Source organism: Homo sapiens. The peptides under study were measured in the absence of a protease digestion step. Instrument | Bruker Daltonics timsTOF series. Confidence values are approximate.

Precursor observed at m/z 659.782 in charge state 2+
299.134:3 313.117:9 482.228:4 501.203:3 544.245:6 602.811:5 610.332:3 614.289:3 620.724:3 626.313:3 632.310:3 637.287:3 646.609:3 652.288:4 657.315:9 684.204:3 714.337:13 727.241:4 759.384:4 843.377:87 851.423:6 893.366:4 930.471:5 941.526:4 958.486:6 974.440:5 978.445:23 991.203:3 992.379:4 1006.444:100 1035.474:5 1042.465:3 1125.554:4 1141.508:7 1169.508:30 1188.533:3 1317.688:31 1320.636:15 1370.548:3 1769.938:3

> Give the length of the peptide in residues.
10 residues in total.

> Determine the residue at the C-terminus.
It is methionine (M).

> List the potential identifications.
REEELGEYYM
Assignment confidence: 99%

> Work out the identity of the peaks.
313.117	y2
657.315	b5
714.337	b6
843.377	b7
978.445	a8
1006.444	b8
1141.508	a9
1169.508	b9